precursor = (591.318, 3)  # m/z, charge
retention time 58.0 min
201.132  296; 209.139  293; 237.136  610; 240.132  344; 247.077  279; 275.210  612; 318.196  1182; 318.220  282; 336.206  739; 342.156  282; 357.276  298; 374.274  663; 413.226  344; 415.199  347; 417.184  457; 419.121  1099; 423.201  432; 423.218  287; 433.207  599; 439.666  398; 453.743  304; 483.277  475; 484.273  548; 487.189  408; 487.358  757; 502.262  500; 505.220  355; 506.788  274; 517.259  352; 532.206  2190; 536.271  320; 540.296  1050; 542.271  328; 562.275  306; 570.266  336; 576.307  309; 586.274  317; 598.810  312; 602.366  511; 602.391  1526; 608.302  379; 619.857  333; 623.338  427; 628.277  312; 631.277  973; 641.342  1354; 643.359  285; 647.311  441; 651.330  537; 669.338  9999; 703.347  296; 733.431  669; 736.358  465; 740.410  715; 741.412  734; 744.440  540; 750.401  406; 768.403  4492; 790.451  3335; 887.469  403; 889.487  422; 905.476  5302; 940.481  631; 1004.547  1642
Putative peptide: HVVFGEVVDGMDIVKK, probability 50%; else HVVFGEVVDGMDLVKK, probability 50%
Neutral mass: 1770.932 Da
What each peak is, assuming the first: b6 at 669.338, y8 at 905.476, b7 at 768.403, y7 at 790.451, y9 at 1004.547, y5 at 602.391, a6 at 641.342, b3-H2O at 318.196, b5 at 540.296, y4 at 487.358, b3 at 336.206, a7 at 740.410, y6 at 733.431, y3 at 374.274, y2 at 275.210, b2 at 237.136, internal VFGE at 433.207, b6-H2O at 651.330, b4 at 483.277, internal GMDI at 417.184, b7-H2O at 750.401, y8-H2O at 887.469, a2 at 209.139, internal MD at 247.077

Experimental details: This sample is of Adineta vaga origin. Experimental condition: material: whole animal soluble protein extract. The protease here was trypsin. MS/MS acquired on timsTOF Pro.